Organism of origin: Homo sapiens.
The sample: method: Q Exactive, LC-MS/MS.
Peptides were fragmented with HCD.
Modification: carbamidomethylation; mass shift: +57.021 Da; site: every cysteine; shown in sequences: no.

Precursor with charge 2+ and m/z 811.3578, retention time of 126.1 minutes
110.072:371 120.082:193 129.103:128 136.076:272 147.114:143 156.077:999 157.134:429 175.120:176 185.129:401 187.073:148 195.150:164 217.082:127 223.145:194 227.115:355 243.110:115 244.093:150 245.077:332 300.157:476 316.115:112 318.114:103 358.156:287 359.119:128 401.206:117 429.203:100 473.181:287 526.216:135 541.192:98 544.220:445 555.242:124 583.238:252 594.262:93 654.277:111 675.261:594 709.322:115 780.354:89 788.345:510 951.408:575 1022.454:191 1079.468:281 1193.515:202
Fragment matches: 110.072 -> Imm-H, 136.076 -> Imm-Y, 156.077 -> y1, 157.134 -> a2, 185.129 -> b2, 187.073 -> int(AD), 217.082 -> int(DE-CO), 227.115 -> y2, 243.110 -> int(NGA), 244.093 -> int(EN), 245.077 -> int(DE), 300.157 -> b3, 316.115 -> int(ADE), 318.114 -> int(MAD), 358.156 -> y3, 359.119 -> int(DEN), 401.206 -> a4, 429.203 -> b4, 473.181 -> y4, 526.216 -> b5-NH3, 544.220 -> y5, 583.238 -> b6-NH3, 654.277 -> b7-NH3, 675.261 -> y6, 788.345 -> y7, 951.408 -> y8, 1022.454 -> y9, 1079.468 -> y10, 1193.515 -> y11
Proposed sequence: IADENGAYLMADMAH
How sure: very strong, 99%
Modified residues: none
Calculated monoisotopic mass: 1620.6912 Da
Taxon: Homo sapiens
Precursor neutral mass: 1620.701 Da